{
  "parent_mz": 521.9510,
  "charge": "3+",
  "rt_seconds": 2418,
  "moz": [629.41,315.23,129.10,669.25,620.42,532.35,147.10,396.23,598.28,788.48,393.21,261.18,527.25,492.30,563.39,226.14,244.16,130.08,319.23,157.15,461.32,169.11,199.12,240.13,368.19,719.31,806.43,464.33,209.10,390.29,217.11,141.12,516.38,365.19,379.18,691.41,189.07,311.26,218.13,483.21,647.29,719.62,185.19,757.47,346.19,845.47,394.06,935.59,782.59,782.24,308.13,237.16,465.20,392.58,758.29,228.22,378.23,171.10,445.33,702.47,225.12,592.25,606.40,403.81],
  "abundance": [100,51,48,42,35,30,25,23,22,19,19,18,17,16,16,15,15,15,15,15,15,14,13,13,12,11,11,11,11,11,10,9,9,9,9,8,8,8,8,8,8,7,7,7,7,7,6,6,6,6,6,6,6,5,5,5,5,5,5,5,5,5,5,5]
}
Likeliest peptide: LAAHVAGVSEPAAATAK, near certain
Modified residues: none; Monoisotopic mass: 1562.8417 Da; Precursor mass error: -6.7 ppm; Explained intensity: 52%; Cleavages seen: 13 of 16
Labelled peaks:
* 147.10 = y1
* 319.23 = y3
* 390.29 = y4
* 461.32 = y5
* 532.35 = y6
* 629.41 = y7
* 315.23 = y7++
* 845.47 = y9
* 185.19 = b2
* 393.21 = b4
* 492.30 = b5
* 563.39 = b6
* 620.42 = b7
* 719.31 = b8
* 806.43 = b9
* 403.81 = b9++
* 935.59 = b10
* 129.10 = y1-H2O
* 788.48 = b9-H2O
* 157.15 = a2
* 228.22 = a3
* 394.06 = b4 M+1

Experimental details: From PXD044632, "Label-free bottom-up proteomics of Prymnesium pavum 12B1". The sample originates from Prymnesium parvum. The sample: strain: 12B1; material: lyophilized cell pellet; extract: tryptic peptides (urea/SDS lysate). Protease used: trypsin. The spectra come from Orbitrap Fusion, and fragmentation was by HCD. MS2 resolution: low (0.5 m/z tolerance).